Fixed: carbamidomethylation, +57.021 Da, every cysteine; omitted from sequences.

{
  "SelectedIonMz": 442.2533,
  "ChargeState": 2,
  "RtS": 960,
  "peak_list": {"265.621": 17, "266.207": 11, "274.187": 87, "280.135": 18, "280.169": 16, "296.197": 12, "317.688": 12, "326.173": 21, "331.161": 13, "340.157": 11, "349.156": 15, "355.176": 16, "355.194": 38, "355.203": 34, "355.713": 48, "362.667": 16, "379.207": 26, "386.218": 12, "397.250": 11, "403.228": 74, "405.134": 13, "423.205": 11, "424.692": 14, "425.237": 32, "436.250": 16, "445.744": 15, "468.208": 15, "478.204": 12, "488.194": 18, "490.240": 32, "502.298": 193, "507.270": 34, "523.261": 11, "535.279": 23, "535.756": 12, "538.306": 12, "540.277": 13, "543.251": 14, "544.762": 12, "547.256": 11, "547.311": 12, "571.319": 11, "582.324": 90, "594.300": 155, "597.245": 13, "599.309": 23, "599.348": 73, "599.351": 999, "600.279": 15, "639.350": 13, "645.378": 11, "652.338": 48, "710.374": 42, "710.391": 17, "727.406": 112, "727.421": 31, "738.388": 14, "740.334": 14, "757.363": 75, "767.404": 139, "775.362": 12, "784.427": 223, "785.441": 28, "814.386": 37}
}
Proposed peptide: VGQPVEVR
Reliability: 99%
Not ruled out: nothing close
Mods: none
Monoisotopic mass: 882.4923 Da
Mass error: -0.3 ppm
Explained intensity: 63%
Organism: Caulobacter vibrioides
Observed mass: 882.492 Da
Peak assignments: 274.187 y2, 326.173 int(PVE), 355.203 y6-H2O 2+, 403.228 y3, 425.237 int(PVEV), 502.298 y4, 582.324 y5-NH3, 599.351 y5, 710.391 y6-NH3, 727.406 y6, 767.404 y7-NH3, 784.427 y7
Probably co-isolated: AGYSQGFR, charge 2, m/z 443.21; its peaks: 379.207 y3, 507.270 y4, 594.300 y5, 757.363 y6, 814.386 y7

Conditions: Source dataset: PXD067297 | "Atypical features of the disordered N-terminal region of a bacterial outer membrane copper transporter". This one is from Caulobacter vibrioides NA1000. Conditions of this sample: strain: NA1000; medium: PYE. Protein cleavage by trypsin. Instrument = timsTOF Pro.